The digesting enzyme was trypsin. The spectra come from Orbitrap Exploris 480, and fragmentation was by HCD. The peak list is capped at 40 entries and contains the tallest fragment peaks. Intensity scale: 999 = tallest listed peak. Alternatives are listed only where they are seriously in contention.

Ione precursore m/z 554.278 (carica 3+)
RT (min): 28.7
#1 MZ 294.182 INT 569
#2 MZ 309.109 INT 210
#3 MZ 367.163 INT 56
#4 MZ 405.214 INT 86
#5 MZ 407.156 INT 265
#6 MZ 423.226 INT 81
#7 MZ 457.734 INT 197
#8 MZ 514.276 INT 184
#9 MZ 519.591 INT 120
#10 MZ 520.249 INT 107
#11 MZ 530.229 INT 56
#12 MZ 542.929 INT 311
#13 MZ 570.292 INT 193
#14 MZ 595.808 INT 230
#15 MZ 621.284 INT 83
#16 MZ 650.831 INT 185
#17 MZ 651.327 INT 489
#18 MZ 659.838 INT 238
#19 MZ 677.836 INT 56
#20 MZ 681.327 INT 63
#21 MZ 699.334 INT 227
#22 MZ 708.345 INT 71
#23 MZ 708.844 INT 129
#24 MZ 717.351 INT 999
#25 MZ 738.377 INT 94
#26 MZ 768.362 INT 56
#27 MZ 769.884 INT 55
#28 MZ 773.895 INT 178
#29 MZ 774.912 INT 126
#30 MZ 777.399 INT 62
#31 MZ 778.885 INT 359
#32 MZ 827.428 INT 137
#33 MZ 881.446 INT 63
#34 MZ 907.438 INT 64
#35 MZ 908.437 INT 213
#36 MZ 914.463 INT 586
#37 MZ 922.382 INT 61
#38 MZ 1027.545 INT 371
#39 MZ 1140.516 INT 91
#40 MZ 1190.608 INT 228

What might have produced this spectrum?
* NLDQYISKEFEFK (confidence 0.99)

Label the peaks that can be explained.
y2 at 294.182 | y3-H2O at 405.214 | int. DQY at 407.156 | y3 at 423.226 | y7 2+ at 457.734 | y8 2+ at 514.276 | y4 at 570.292 | y9 2+ at 595.808 | y10-H2O 2+ at 650.831 | y10-NH3 2+ at 651.327 | y10 2+ at 659.838 | y5-H2O at 681.327 | y5 at 699.334 | y11-H2O 2+ at 708.345 | y11-NH3 2+ at 708.844 | y11 2+ at 717.351 | y12 2+ at 773.895 | y6 at 827.428 | y7 at 914.463 | y8 at 1027.545 | y9 at 1190.608

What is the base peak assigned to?
The peak at m/z 717.351 belongs to y11 2+, i.e. the last 11 residues (DQYISKEFEFK), charge 2+.

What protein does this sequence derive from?
Small ribosomal subunit protein bS1 (rpsA, Q1D5U8), residues 159 to 171.

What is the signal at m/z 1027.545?
Ion y8 is the peak at m/z 1027.545: the last 8 residues (ISKEFEFK), charge 1+.